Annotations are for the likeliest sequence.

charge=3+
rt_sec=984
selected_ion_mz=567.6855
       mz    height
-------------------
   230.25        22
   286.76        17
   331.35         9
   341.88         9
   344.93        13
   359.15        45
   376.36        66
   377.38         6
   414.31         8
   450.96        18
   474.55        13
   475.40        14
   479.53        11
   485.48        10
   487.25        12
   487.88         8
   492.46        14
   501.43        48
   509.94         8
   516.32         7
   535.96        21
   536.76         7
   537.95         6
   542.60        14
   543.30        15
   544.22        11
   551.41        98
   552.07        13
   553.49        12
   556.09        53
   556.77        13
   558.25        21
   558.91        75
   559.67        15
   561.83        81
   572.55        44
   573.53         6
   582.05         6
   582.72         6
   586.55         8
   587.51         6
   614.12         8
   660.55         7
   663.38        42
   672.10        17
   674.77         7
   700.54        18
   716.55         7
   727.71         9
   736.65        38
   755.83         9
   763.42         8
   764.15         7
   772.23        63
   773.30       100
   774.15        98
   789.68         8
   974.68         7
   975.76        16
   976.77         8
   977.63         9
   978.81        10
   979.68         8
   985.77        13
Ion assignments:
ion	m/z
y3++	286.76
a1	331.35
b1 or b2++	359.15
y1	376.36
y1 isotope	377.38
b4++	450.96
y2	475.40
b5-H2O++	492.46
b5++	501.43
parent-H2O+++	561.83
y3	572.55
y3 isotope	573.53
b7++	614.12
b8++	663.38
y8++	672.10
y4	700.54
b2	716.55
y7	985.77
Potential peptides:
  (tmt)-EK(tmt)PSTQPVK(tmt): 0.99
Formula: C68[13C]12H136N15[15N]3O21; Monoisotopic mass: 1700.0441 Da; Intensity explained: 34%; Bonds covered: 7 of 8; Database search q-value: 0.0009; Source protein: Dystrophin (Dmd, P11531); Protein's organism: Mus musculus

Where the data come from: The biological material was derived from Mus musculus. Sample conditions: strain: Diversity Outbred; material: heart; mixed in run: 10 mice of ages 6, 12 and 18 months, both sexes. Protease for the digest: trypsin. Precursors were fragmented using CID; instrument: Orbitrap Fusion. Expect fragment mass errors of up to 0.5 m/z.